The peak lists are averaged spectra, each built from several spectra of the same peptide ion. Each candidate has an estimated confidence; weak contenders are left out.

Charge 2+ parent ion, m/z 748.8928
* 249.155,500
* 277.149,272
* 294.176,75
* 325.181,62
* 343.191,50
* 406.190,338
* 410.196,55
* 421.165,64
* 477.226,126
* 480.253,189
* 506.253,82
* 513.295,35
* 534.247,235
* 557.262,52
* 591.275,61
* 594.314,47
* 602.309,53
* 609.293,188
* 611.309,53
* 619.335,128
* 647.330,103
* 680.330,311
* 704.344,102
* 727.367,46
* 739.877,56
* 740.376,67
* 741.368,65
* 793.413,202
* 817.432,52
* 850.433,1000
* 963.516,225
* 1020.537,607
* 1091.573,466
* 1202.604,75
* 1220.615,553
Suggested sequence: YIEAGIGLAEWFK
Confidence: 0.99
Next best: nothing close
Calculated mass: 1495.7711 Da
Matched intensity: 91%
Backbone bonds with an ion: 10 of 12
Residues the ladder does not order: Y1-I2, F12-K13
Marked peaks:
294.18 y2
480.25 y3
609.29 y4
680.33 y5
793.41 y6
850.43 y7
963.52 y8
1020.54 y9
1091.57 y10
1220.62 y11
277.15 b2
406.19 b3
477.23 b4
534.25 b5
647.33 b6
704.34 b7
817.43 b8
591.28 y4-18
1202.60 y11-18
249.16 a2
506.25 a5
619.34 a6
739.88 precursor-18(2+)
740.38 precursor-18(2+) M+1

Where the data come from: organism=Zea mays. The experiment used CID for fragmentation.